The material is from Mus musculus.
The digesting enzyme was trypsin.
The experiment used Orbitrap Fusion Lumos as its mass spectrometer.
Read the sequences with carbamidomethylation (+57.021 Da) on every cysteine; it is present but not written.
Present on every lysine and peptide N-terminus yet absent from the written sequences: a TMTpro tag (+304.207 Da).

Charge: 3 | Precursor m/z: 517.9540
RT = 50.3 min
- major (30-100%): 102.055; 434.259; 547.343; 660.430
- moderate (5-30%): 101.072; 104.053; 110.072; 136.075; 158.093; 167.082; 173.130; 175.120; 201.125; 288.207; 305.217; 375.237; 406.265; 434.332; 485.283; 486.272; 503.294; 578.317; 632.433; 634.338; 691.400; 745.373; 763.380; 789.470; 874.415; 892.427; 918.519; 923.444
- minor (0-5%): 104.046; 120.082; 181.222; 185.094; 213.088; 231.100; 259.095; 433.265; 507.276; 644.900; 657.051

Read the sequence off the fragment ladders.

Precursor neutral mass is 1550.840 Da (m/z 517.9540, charge state 3+).

y fragments, read from the C-terminus, starting with one water and one proton (19.018):
y1 175.120: +156.102 = R
y2 288.207: +113.087 = L/I
y3 375.237: +87.030 = S
y4 503.294: +128.057 = Q
y5 634.338: +131.044 = M
y6 763.380: +129.042 = E
y7 892.427: +129.047 = E
MH+ exceeds the last y ion by 659.42, corresponding to a gap, not read here

b ions in order from the N-terminus, measured from a proton (1.007):
b1 434.259: +433.252 = E with the terminal +304.21
b2 547.343: +113.084 = L/I
b3 660.430: +113.087 = L/I
b4 789.470: +129.040 = E
b5 918.519: +129.049 = E

Match = ELLEEMQSLR, mass (calc.) = 1550.830 Da. The masses do not tell L from I, so that choice is not read from the ladders.

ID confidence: 0.99
Assignments: 101.072 [immonium Q], 102.055 [immonium E], 104.053 [immonium M], 158.093 [y1-NH3+], 173.130 [internal SL-CO], 175.120 [y1+], 201.125 [internal SL], 231.100 [internal EE-CO], 259.095 [internal EE], 288.207 [y2+], 305.217 [tag ion], 375.237 [y3+], 406.265 [a1+], 434.259 [b1+], 485.283 [y4-H2O+], 486.272 [y4-NH3+], 503.294 [y4+], 547.343 [b2+], 632.433 [a3+], 634.338 [y5+], 660.430 [b3+], 745.373 [y6-H2O+], 763.380 [y6+], 789.470 [b4+], 874.415 [y7-H2O+], 892.427 [y7+], 918.519 [b5+]